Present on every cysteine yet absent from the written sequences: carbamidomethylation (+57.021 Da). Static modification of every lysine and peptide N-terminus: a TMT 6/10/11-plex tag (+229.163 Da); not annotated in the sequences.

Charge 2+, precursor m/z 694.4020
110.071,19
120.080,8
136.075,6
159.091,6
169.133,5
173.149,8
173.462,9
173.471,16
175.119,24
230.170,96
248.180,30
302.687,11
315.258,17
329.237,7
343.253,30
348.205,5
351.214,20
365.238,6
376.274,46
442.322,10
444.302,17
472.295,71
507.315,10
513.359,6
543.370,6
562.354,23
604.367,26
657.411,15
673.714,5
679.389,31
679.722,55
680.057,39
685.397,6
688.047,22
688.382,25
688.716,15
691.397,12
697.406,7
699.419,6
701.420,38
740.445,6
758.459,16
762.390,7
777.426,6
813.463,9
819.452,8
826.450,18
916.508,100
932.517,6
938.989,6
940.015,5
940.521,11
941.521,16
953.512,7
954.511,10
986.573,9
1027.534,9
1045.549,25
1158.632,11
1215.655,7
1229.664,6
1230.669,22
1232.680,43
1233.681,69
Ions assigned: 376.274 = y1; 562.354 = y2; 691.397 = y3; 819.452 = y5; 916.508 = y6; 1045.549 = y7; 343.253 = b1; 472.295 = b2; 697.406 = b5; 826.450 = b6; 1027.534 = y7-H2O; 315.258 = a1; 444.302 = a2; 685.397 = precursor-H2O++; 159.091 = imm. W; 230.170 = cleaved tag
Rank 1: LEPGAEWK [99%]
Formula: C59[13C]8H104N12[15N]2O17
Calculated monoisotopic mass: 1386.7913 Da
Mass error: -1.3 ppm
Backbone bonds with an ion: 6 of 7
Source protein: Uncharacterized protein (CTHT_0059640, G0SET5)
Residues: 35-42
Species: Chaetomium thermophilum
Order not shown by the fragments: G4-A5

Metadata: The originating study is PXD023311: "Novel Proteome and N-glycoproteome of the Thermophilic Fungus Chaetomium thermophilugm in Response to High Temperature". Material from Thermochaetoides thermophila was analysed. Conditions of this sample: strain: CGMCC 3.17990; material: mycelium; medium: CCM medium; time: 3 days growth; temperature: 30, 50 and 55 °C mixed in one TMT set; fraction: 16. The peptides result from digestion with trypsin. Acquisition: HCD on Q Exactive Plus.